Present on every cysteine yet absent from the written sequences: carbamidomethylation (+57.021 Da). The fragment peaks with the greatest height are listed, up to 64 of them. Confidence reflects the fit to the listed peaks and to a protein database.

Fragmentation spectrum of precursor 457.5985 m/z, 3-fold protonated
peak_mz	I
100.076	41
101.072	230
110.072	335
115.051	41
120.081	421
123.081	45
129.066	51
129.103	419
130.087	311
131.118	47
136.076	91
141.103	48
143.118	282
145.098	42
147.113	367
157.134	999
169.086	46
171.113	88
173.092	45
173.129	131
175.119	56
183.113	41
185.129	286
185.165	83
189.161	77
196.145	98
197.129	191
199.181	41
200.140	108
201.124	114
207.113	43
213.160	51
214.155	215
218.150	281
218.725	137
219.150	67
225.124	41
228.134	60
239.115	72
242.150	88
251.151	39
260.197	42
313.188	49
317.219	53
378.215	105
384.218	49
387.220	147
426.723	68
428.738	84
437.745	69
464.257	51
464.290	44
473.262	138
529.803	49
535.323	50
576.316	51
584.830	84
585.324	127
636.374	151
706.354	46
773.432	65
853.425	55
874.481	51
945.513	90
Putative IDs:
1) ALQIATHTAFVAK | 99%
Modifications: none | Molecular formula: C63H103N17O17 | Calculated mass: 1369.7718 Da | Matched intensity: 77% | Bonds covered: 11 of 12 | Species: Homo sapiens | Measured neutral mass: 1369.774 Da | Cleavage: one end was not made by the enzyme
Peak labels: 101.072 imm. Q; 110.072 imm. H; 120.081 imm. F; 129.103 y1-H2O; 130.087 y1-NH3; 143.118 internal-VA-CO; 145.098 internal-AT-CO; 147.113 y1; 157.134 a2; 171.113 internal-VA; 173.092 internal-AT; 185.129 b2; 200.140 y2-H2O; 201.124 y2-NH3; 214.155 internal-LQ-CO; 218.150 y2; 239.115 internal-TH; 242.150 internal-LQ; 313.188 b3; 317.219 y3; 378.215 y7-H2O++; 387.220 y7++; 428.738 y8-H2O++; 437.745 y8++; 464.257 y9-H2O++; 464.290 y4; 473.262 y9++; 529.803 y10++; 535.323 y5; 584.830 y11-H2O++; 585.324 y11-NH3++; 636.374 y6; 773.432 y7; 874.481 y8; 945.513 y9

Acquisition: Sample source (organism): Homo sapiens. Experimental condition: strain: U2OS; material: cells; treatment: MG132 (proteasome inhibitor); dose: 10 µM; time: 4 h; medium: DMEM with 10% fetal bovine serum; extract: diGly (K-ε-GG) antibody enrichment; fraction: pool P2. Digestion: trypsin. Spectra were acquired by HCD fragmentation; the instrument was Q Exactive.